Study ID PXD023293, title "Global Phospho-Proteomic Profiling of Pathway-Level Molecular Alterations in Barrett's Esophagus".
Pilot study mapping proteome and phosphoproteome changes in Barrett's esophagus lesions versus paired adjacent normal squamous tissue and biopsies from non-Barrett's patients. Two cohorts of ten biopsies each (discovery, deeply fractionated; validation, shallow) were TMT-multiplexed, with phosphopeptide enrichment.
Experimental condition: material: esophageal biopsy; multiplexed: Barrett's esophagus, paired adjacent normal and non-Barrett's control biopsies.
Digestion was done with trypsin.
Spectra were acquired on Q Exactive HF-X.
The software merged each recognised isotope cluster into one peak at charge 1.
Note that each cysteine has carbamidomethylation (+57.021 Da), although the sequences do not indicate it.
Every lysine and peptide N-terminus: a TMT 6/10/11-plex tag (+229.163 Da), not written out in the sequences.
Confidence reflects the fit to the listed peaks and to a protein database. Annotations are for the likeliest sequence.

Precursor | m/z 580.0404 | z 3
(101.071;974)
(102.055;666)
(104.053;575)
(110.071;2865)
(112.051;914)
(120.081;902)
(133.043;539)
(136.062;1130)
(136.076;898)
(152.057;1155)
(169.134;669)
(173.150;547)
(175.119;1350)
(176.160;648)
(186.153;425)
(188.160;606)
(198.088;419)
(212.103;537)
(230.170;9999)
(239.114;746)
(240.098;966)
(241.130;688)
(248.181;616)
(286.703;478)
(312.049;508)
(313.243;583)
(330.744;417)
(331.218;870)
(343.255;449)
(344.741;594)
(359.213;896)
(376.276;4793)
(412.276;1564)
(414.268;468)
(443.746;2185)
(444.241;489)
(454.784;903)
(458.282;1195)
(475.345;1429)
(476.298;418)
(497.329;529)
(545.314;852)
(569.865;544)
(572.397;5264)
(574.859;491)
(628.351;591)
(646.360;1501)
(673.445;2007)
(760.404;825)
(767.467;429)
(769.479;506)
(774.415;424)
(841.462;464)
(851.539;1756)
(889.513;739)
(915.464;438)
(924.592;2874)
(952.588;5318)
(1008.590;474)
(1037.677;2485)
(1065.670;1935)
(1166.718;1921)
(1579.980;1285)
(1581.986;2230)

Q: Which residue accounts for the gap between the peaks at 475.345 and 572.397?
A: The gap comes to 97.052. The residue that fits is proline (P), residue mass 97.053.

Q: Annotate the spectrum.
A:
| m/z | ion |
|---|---|
| 376.28 | y1 +K |
| 475.35 | y2 +V |
| 572.40 | y3 +P |
| 286.70 | y3 2+ |
| 673.45 | y4 +T |
| 331.22 | b1 +T |
| 344.74 | b2 2+ +K |
| 851.54 | b3 +Y |
| 952.59 | b4 +T |
| 1065.67 | b5 +I |
| 1166.72 | b6 +T |
| 574.86 | b6-H2O 2+ |
| 924.59 | a4 |
| 1037.68 | a5 |
| 136.08 | Y immonium |
| 230.17 | tag ion |

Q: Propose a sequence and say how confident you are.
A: {"TKYTITPVK": 0.99}

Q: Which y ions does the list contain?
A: y1, y2, y3 and y4.

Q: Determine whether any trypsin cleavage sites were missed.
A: Uncut after K2; total 1.